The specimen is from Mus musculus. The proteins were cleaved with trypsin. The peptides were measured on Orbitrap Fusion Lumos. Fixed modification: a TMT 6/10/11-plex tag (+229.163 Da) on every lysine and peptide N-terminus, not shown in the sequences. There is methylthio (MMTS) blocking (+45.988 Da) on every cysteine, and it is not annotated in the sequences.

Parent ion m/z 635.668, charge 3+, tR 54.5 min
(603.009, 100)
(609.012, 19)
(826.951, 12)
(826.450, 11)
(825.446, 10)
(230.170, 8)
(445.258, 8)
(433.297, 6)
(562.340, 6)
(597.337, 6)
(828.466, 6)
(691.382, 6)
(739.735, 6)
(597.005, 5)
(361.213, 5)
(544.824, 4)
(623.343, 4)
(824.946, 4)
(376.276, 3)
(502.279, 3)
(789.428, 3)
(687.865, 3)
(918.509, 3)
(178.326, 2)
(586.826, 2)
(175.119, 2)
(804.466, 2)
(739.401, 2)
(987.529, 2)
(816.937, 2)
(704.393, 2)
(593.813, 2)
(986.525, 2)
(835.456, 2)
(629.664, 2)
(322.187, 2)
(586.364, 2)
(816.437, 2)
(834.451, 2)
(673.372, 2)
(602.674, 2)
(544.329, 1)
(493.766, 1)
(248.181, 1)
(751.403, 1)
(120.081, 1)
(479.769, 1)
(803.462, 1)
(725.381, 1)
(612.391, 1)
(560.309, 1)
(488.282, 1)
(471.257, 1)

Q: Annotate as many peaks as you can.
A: 376.276 -> y1 +K, 433.297 -> y2 +G, 562.340 -> y3 +E, 691.382 -> y4 +E, 804.466 -> y5 +L, 918.509 -> y6 +N, 361.213 -> b4^2+, 544.329 -> y3-18, 673.372 -> y4-18, 987.529 -> y7-98, 704.393 -> b4-17, 803.462 -> b5-17, 445.258 -> b6-98^2+, 502.279 -> b7-98^2+, 623.343 -> b9-98^2+, 687.865 -> b10-98^2+, 603.009 -> parent-98^3+, 629.664 -> parent-18^3+, 120.081 -> F immonium, 230.170 -> intact tag

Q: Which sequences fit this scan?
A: TSFRVS[Phospho]NLEEGK
Posterior probability: 0.99